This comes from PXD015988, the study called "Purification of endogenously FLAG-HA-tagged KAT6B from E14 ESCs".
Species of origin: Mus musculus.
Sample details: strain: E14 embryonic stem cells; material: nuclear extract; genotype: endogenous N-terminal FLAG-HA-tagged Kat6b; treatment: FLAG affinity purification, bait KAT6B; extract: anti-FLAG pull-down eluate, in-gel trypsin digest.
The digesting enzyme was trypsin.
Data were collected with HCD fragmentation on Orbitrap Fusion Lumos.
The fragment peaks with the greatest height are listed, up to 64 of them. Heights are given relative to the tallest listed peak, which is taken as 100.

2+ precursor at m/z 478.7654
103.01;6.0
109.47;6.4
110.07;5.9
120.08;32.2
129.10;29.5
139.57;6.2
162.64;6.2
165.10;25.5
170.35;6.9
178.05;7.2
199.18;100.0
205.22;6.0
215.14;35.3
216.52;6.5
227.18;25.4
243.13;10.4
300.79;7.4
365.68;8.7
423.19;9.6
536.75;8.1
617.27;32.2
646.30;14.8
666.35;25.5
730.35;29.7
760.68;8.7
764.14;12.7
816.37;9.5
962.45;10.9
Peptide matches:
  LILGHM[Oxidation]EK (90%)
Elemental formula: C42H73N11O12S | Mass error: +0.2 ppm | Intensity explained: 49% | Backbone bonds with an ion: 3 of 7 | Protein match: Histone acetyltransferase KAT6B (Kat6b, Q8BRB7) | Species: Mus musculus | Observed mass: 955.516 Da
Fragment ions:
423.19 y3
617.27 y5
730.35 y6
365.68 y6²⁺
227.18 b2
129.10 y1-H2O
199.18 a2
110.07 immonium H